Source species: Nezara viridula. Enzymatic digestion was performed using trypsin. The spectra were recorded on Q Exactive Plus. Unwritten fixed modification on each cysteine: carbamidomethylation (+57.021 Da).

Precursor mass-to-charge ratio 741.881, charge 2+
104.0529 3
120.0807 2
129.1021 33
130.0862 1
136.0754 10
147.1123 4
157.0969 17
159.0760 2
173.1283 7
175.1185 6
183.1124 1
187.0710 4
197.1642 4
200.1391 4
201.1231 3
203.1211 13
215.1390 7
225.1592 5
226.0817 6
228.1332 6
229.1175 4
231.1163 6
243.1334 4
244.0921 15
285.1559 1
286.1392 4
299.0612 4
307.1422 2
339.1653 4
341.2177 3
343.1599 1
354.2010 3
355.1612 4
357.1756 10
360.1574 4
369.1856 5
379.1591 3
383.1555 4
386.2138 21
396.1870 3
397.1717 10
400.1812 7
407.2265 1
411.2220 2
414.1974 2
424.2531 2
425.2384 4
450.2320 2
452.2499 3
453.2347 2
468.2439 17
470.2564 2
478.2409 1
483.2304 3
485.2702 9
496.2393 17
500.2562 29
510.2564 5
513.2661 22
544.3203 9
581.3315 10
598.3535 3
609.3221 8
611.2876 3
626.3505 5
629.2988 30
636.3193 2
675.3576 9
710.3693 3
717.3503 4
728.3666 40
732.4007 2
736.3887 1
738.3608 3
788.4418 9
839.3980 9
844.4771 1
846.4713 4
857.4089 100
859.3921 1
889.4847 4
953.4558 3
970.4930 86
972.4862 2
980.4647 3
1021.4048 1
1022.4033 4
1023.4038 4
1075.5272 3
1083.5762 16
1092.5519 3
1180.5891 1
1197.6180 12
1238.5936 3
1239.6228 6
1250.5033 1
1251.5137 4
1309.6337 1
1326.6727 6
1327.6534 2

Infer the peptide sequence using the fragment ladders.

Neutral mass 1481.747 Da (precursor m/z 741.881, 2+).

Here is the y series, read from the C-terminus and starting from water plus a proton (19.018):
y1 175.1185: +156.1007 = R
y3 386.2138: +211.0953 = a gap consistent with N + P
y4 500.2562: +114.0424 = N
y5 629.2988: +129.0426 = E
y6 728.3666: +99.0678 = V
y7 857.4089: +129.0423 = E
y8 970.4930: +113.0841 = L/I
y9 1083.5762: +113.0832 = L/I
y10 1197.6180: +114.0418 = N
y11 1326.6727: +129.0547 = E
Final y -> MH+: 156.08 = a gap consistent with R, or G + V

Here is the b series, read from the N-terminus and starting from a proton (1.007):
b ion 157.0969: +156.0896 = a gap consistent with R, or G + V
b ion 286.1392: +129.0423 = E
b ion 400.1812: +114.0420 = N
b ion 513.2661: +113.0849 = L/I
b ion 626.3505: +113.0844 = L/I

Partial sequence: [gap 156.0896]ENLLEVEN[gap 211.0953]R. L stands for leucine or isoleucine, which have the same mass.

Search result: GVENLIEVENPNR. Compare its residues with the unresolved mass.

156.0896 Da is GV, whose residues add up to 156.090.
211.0953 Da is PN, whose residues add up to 211.096.
Whole peptide: calculated 1481.747 Da, measured 1481.747.

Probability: 99%
Peak identities: y1 (175.12) | y3 (386.21) | y4 (500.26) | y5 (629.30) | y6 (728.37) | y7 (857.41) | y8 (970.49) | y9 (1083.58) | y10 (1197.62) | y11 (1326.67) | b2 (157.10) | b3 (286.14) | b4 (400.18) | b5 (513.27) | b6 (626.35) | y3-NH3 (369.19) | y4-NH3 (483.23) | y5-H2O (611.29) | y7-H2O (839.40) | y10-NH3 (1180.59) | y11-NH3 (1309.63) | b4-NH3 (383.16) | b5-NH3 (496.24) | b6-NH3 (609.32) | b7-NH3 (738.36) | a2 (129.10) | a5 (485.27) | a6 (598.35) | int. NL-CO (200.14) | int. VE-CO (201.12) | int. IE-CO (215.14) | int. EN-H2O (226.08) | int. NL (228.13) | int. VE (229.12) | int. IE (243.13) | int. EN (244.09) | int. ENL-H2O (339.17) | int. NLI (341.22) | int. VEN (343.16) | int. ENL (357.18) | int. ENLI (470.26)
Probably mixed in: DAETACDNMNNTTLMGAQLR (3+), giving b2 (187.07) | y5 (544.32) | y6 (675.36) | y7 (788.44) | y8 (889.48)